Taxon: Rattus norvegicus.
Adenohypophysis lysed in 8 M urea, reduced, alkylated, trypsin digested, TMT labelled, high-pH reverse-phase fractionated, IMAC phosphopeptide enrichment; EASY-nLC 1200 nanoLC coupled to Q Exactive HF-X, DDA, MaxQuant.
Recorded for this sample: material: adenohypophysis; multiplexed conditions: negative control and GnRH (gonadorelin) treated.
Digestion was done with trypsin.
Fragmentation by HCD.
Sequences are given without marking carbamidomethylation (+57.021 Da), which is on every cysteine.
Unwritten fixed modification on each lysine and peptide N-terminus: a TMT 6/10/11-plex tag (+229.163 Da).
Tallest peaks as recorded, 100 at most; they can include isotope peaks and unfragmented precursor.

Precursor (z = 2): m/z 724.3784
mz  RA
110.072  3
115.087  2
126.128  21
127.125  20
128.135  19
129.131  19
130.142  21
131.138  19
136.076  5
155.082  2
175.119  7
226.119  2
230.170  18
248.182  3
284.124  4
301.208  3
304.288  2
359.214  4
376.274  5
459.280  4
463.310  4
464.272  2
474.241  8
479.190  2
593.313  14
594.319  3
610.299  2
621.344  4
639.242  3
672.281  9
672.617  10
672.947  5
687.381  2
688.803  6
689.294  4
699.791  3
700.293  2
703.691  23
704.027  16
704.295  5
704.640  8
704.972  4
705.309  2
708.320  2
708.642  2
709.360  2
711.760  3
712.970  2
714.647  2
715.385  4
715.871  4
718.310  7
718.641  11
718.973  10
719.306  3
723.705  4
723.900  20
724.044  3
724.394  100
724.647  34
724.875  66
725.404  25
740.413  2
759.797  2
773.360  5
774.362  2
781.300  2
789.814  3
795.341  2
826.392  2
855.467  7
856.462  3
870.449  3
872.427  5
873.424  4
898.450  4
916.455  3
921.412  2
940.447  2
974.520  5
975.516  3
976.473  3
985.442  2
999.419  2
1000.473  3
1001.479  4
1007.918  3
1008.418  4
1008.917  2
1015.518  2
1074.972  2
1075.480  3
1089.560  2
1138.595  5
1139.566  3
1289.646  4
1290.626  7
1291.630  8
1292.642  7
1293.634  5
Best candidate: EDSFNYSK (prob. 90%)
Mods: only the fixed ones | Theoretical neutral mass: 1446.7397 Da | Precursor mass error: +1.8 ppm | Bond coverage: 5 of 7 | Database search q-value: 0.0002 | Precursor neutral mass: 1446.742 Da | Residues whose order the peaks leave open: S3-F4, N5-Y6
Peak assignments: tag reporter (126.128); tag reporter (127.125); tag reporter (128.135); tag reporter (129.131); tag reporter (130.142); tag reporter (131.138); imm(Y) (136.076); cleaved tag (230.170); b1 (359.214); y1 (376.274); y2 (463.310); b2 (474.241); parent-H2O(2+) (715.385); parent-NH3(2+) (715.871); y4 (740.413); y5-NH3 (870.449); y6 (974.520); y6+i (975.516); b6 (985.442); y7 (1089.560)